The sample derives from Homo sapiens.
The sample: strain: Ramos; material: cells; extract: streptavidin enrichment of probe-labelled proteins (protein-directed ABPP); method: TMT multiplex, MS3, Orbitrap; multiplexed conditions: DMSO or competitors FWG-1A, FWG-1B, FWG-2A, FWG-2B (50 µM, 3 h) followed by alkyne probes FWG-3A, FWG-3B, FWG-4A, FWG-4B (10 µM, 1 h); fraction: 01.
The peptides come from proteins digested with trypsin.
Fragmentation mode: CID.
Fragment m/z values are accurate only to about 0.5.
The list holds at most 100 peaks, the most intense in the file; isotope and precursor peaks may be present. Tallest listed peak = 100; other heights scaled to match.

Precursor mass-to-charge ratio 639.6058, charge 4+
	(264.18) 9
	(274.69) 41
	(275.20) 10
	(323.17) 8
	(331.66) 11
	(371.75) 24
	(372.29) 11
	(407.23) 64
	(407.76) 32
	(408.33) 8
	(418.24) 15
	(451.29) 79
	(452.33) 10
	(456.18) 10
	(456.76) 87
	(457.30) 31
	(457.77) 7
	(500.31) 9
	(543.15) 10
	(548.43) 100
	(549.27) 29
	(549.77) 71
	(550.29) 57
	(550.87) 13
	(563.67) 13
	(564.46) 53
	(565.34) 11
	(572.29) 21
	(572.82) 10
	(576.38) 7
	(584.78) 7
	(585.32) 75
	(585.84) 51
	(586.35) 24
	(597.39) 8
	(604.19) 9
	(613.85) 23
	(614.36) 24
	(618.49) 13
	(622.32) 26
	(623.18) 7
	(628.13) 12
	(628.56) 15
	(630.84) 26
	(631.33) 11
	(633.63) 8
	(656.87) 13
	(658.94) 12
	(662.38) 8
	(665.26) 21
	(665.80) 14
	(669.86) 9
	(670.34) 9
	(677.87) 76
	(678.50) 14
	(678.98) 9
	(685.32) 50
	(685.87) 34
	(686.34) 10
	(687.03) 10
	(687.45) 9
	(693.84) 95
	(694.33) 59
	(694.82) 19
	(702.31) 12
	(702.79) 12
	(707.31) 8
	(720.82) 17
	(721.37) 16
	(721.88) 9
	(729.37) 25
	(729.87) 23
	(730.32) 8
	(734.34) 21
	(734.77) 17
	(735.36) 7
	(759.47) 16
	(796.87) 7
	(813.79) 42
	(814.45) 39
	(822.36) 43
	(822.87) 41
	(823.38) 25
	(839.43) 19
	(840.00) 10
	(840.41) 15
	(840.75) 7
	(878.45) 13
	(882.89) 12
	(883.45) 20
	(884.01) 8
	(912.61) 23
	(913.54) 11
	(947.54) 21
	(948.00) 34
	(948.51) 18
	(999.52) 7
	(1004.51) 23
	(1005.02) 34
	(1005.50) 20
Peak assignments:
451.29  y1
548.43  y2
662.38  y3
878.45  y5
693.84  y10(2+)
729.37  y11(2+)
822.36  y12(2+)
418.24  b1
912.61  b6
839.43  b13(2+)
948.00  b15(2+)
1005.02  b16(2+)
614.36  b3 or b9(2+)
452.33  y1 iso1
549.27  y2 iso1
913.54  b6 iso1
Possible identities: {"(+304.21)-IPVQAVWAGWGHASENPK(+304.21)": "99%"}
Calculated mass: 2554.3942 Da
Matched intensity: 24%
Order taken from the database: P2-V6, G9-A13, S14-E15